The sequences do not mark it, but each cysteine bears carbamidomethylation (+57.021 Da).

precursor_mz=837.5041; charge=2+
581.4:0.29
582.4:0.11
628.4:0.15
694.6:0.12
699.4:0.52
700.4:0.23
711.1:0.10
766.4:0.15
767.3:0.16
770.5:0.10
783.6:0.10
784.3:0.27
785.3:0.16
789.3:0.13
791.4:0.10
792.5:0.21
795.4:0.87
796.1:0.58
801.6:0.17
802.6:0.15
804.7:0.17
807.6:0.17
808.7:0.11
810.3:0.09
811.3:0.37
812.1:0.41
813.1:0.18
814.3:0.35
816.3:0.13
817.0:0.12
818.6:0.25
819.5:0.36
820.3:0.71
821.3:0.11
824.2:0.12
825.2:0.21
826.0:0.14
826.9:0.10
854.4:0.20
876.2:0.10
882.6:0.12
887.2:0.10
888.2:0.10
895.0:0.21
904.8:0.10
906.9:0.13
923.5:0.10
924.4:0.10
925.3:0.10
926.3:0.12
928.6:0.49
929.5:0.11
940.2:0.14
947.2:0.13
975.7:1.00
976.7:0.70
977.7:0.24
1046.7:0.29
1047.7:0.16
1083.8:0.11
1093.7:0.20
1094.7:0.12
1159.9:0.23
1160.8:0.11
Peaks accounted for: 975.7 = y9, 976.7 = y9 isotope, 699.4 = b8, 581.4 = y5, 1046.7 = y10, 700.4 = b8 isotope, 1159.9 = y11, 1093.7 = b12, 807.6 = y7, 1047.7 = y10 isotope, 628.4 = b7, 1094.7 = b12 isotope, 694.6 = y6, 1160.8 = y11 isotope, 808.7 = y7 isotope, 582.4 = y5 isotope
Possible sequences:
* AGIMAALAPALLPLVPR, very strong, 98%
PTMs: none
Elemental formula: C78H136N20O18S
Calculated monoisotopic mass: 1673.0062 Da
Matched intensity: 32%
Backbone bonds with an ion: 6 of 16
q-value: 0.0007
Order not fixed by the main ion series: A1-A6, P9-A10, P13-R17

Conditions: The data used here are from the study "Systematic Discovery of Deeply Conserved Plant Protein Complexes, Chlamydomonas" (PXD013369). The analysed material came from Chlamydomonas reinhardtii. The sample: run type: fraction series; strain: UTEX 2337 (cell wall-less); material: whole cells; extract: nuclear extract (CelLytic PN kit); method: size exclusion fractionation (BioSep-SEC-s4000), Orbitrap Fusion; fraction: 34. Enzymatic digestion was performed using trypsin. Low-resolution MS/MS; allow 0.5 m/z on fragment masses.